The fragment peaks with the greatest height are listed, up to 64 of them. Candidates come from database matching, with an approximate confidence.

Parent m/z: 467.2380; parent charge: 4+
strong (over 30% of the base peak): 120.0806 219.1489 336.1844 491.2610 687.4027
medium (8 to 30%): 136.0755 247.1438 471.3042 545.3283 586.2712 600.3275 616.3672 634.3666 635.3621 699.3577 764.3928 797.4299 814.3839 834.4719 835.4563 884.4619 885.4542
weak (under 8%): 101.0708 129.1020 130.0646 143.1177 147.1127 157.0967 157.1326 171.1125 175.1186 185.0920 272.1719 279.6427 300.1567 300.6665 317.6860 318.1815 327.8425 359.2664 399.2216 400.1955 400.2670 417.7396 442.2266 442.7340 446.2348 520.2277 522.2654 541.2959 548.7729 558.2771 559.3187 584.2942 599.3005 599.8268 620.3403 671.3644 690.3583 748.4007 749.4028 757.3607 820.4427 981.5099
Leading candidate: AGDRWIADPSYYAKPR
Reliability: firm
Not ruled out: -
Mods: none; Formula: C85H124N24O24; Monoisotopic mass: 1864.9220 Da; Intensity explained: 30%; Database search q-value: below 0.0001; Protein's organism: Akkermansia muciniphila; Observed mass: 1864.923 Da
Ions assigned:
a2: 101.0708
imm. Y: 136.0755
y1: 175.1186
y2: 272.1719
int. IAD: 300.1567
y5^2: 317.6860
y8^3: 327.8425
y6^2: 399.2216
b4: 400.1955
y3: 400.2670
y7^2: 442.7340
y4: 471.3042
y8^2: 491.2610
y9^2: 548.7729
a5: 558.2771
y10^2: 584.2942
b5: 586.2712
y5: 634.3666
a6: 671.3644
b6: 699.3577
y6: 797.4299
y7: 884.4619
y8: 981.5099

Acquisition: Species: Akkermansia muciniphila ATCC BAA-835. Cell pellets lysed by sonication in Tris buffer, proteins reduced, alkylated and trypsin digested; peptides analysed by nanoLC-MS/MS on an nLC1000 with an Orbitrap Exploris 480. The sample: strain: MucT (ATCC BAA-835); material: cells; medium: basal medium; treatment: vehicle control; time: 21 h. The digesting enzyme was trypsin. Spectra from Orbitrap Exploris 480, fragmentation method HCD.